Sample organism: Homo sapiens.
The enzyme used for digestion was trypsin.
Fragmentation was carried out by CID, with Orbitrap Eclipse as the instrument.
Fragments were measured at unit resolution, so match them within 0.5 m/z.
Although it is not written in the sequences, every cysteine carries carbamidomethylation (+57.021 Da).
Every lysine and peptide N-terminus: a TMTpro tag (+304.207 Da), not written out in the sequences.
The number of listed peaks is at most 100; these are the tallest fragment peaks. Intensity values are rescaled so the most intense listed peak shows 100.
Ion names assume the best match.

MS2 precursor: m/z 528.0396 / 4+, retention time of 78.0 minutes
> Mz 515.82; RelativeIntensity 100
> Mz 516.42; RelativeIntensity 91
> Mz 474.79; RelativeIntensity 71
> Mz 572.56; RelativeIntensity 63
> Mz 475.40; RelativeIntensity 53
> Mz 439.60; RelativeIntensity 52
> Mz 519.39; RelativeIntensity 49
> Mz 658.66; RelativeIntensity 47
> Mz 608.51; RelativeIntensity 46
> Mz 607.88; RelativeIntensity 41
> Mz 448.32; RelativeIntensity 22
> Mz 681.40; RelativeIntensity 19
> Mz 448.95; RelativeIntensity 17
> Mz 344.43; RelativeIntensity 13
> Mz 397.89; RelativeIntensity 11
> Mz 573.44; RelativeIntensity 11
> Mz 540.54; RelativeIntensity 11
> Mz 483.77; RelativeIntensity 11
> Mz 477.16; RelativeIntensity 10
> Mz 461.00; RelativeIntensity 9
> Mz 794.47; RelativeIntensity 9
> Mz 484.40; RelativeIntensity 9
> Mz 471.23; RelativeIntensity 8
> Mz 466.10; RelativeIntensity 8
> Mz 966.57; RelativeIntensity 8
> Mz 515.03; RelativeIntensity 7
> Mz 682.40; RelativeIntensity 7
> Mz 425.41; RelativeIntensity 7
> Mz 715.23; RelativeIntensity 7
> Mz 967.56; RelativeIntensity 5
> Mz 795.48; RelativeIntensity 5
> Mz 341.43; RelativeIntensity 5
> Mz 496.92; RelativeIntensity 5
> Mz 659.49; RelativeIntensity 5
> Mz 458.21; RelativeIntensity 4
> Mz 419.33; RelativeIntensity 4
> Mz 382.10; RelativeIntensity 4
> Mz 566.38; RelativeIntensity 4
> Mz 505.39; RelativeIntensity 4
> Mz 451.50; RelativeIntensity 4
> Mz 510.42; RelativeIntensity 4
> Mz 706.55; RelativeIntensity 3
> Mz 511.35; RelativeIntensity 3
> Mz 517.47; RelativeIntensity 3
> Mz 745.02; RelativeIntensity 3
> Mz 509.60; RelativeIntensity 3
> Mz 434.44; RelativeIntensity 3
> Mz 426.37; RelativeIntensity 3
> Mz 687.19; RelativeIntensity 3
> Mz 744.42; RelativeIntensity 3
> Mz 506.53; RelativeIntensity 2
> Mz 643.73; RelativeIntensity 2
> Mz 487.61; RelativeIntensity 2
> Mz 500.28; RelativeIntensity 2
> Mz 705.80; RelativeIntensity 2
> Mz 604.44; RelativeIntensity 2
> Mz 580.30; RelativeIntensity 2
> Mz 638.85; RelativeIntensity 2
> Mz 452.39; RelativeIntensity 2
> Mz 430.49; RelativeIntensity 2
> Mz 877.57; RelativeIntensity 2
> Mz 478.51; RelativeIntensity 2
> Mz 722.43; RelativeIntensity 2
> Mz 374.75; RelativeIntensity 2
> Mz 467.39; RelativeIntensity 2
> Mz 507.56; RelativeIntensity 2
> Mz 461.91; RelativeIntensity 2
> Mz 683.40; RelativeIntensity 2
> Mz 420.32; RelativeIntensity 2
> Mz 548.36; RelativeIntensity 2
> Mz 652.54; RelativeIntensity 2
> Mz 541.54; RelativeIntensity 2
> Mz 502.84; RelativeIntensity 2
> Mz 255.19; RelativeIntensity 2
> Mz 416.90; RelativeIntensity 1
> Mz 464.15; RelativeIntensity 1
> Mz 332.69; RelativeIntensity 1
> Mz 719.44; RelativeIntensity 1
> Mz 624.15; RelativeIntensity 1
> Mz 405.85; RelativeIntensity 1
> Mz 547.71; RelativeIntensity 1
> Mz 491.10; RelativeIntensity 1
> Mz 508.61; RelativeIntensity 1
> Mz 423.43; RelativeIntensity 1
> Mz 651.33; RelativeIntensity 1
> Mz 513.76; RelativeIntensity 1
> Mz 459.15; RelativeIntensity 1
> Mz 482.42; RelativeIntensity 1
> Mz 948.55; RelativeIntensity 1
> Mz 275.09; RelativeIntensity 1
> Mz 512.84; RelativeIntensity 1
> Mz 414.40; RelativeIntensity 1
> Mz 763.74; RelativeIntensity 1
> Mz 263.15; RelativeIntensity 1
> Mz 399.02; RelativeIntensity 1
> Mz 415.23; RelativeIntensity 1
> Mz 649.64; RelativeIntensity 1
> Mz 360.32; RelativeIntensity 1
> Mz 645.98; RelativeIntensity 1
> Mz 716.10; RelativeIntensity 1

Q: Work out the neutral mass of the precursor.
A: 2108.129 Da [(m/z − 1.00728) × 4].

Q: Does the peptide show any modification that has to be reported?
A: No modification to report.

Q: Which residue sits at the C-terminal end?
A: Lysine [K].

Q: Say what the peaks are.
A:
y6++	515.82
b6-H2O++	474.79
y7++	572.56
y9+++	439.60
y9++	658.66
y8++	607.88
b5++	448.32
b3	681.40
y6+++	344.43
b4++	397.89
b7++	540.54
b6++	483.77
y10+++	477.16
b4	794.47
b6	966.57
b3 M+1	682.40
b6 M+1	967.56
b4 M+1	795.48
b1	419.33
b2	566.38
y1	451.50
b1 M+1	420.32

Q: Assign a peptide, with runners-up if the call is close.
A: NFDLTAIPCANHK
Certainty: secure
Alternative assignments: -

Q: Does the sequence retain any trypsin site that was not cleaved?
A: No.

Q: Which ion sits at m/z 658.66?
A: m/z 658.66 is assigned as y9++, that is, the last 9 residues (TAIPCANHK), charge 2+.

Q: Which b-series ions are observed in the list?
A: b1, b2, b3, b4, b5, b6 and b7.